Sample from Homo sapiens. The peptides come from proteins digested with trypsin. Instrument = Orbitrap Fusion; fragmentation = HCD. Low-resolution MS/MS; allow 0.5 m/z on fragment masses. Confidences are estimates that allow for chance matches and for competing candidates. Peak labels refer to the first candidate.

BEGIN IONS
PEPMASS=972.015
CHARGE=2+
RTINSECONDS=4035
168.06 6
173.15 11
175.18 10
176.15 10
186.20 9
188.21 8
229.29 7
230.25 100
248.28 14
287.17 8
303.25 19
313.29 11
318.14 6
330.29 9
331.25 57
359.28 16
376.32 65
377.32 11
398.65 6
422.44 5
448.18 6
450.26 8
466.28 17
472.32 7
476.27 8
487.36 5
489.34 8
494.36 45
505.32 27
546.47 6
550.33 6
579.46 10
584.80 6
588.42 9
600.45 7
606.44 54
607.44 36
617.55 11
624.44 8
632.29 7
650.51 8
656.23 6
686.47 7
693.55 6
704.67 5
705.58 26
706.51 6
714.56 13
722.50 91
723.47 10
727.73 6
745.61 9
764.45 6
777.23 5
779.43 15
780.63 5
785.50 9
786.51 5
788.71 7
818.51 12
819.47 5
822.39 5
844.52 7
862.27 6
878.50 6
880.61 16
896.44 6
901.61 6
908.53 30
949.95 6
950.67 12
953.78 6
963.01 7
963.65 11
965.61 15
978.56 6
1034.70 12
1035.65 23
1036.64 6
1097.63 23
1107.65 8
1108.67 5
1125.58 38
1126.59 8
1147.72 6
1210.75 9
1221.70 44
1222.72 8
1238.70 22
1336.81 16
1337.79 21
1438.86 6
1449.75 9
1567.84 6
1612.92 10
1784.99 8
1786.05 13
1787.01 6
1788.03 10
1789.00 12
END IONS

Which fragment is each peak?
- 303.25: a1
- 331.25: b1
- 359.28: y1-17
- 376.32: y1
- 377.32: y1 iso1
- 466.28: a2
- 476.27: b2-18
- 487.36: y2-18
- 494.36: b2
- 505.32: y2
- 579.46: a3
- 588.42: y3-18
- 606.44: y3
- 705.58: y4
- 706.51: y4 iso1
- 722.50: b4
- 723.47: b4 iso1
- 779.43: b5
- 780.63: b5 iso1
- 818.51: y5
- 819.47: y5 iso1
- 908.53: b6
- 963.01: prec-18^2
- 965.61: b7
- 978.56: y6
- 1035.65: y7
- 1036.64: y7 iso1
- 1097.63: a8
- 1107.65: b8-18
- 1108.67: b8-18 iso1
- 1125.58: b8
- 1126.59: b8 iso1
- 1147.72: y8-17
- 1221.70: y9
- 1222.72: y9 iso1
- 1238.70: b9
- 1336.81: y10
- 1337.79: b10
- 1438.86: b11
- 1449.75: y11
- 1567.84: b12
- 1612.92: y12

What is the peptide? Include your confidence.
[+229.1629]-TYLDGEGC[+57.0215]IVTEK[+229.1629]
ID confidence: almost certain
Not ruled out: none in contention

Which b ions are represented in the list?
b1, b2, b4, b5, b6, b7, b8, b9, b10, b11 and b12.